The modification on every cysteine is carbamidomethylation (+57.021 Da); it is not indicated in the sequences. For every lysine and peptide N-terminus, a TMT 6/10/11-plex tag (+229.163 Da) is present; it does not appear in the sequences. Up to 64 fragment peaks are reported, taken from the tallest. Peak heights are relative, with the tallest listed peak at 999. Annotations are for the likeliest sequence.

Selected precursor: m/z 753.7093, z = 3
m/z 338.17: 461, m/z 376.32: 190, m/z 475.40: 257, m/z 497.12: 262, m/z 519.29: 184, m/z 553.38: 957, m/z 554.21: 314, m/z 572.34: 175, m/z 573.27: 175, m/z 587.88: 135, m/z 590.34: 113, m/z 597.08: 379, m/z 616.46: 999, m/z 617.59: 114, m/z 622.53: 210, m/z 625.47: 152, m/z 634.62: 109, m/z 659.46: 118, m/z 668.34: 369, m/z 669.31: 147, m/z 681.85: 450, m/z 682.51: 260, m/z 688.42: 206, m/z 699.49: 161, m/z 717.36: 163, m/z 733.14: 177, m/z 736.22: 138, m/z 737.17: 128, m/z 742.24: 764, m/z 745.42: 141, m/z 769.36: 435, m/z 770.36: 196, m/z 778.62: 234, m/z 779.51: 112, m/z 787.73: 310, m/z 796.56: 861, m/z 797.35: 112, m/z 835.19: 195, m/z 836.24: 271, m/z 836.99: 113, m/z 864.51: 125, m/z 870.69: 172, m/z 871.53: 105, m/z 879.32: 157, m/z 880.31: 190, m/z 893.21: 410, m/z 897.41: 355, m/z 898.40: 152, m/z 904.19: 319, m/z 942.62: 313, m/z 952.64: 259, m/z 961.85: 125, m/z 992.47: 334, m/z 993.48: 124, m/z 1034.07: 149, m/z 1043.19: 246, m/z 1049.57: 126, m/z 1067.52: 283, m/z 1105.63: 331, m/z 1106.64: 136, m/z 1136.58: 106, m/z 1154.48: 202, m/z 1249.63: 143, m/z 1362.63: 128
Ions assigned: 338.17 y2, 587.88 b9-18(2+), 597.08 b9(2+), 616.46 b10-18(2+) or b4, 625.47 b10(2+) or y11-18(2+), 634.62 y11(2+), 668.34 y5, 669.31 y5 13C, 681.85 b11(2+), 717.36 b5, 769.36 y6, 770.36 y6 13C, 796.56 b13(2+), 864.51 b6, 897.41 y7, 898.40 y7 13C, 904.19 b15(2+), 952.64 b16-18(2+), 992.47 b7, 1034.07 b17-18(2+), 1043.19 b17(2+), 1067.52 y9, 1105.63 b8, 1106.64 b8 13C, 1136.58 y10-18, 1154.48 y10, 1249.63 b10, 1362.63 b11
Match: GEEATFQISGLQTNTDYR
ID confidence: 0.99
Mods: only the fixed ones; Elemental formula: C94[13C]4H152N25[15N]O35; Matched intensity: 50%; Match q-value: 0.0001; Taxon: Homo sapiens; Neutral mass: 2258.106 Da; Residues whose order the peaks leave open: G1-T5, N14-T15

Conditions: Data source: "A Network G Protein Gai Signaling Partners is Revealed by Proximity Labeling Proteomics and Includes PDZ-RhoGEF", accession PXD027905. Origin (species): Homo sapiens. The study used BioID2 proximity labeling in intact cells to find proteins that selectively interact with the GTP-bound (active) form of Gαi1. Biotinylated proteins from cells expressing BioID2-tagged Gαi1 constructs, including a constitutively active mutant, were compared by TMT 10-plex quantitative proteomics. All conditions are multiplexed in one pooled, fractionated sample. Enzymatic digestion was performed using trypsin. Fragmentation: CID; instrument: Orbitrap Fusion. Low-resolution MS/MS; allow 0.5 m/z on fragment masses.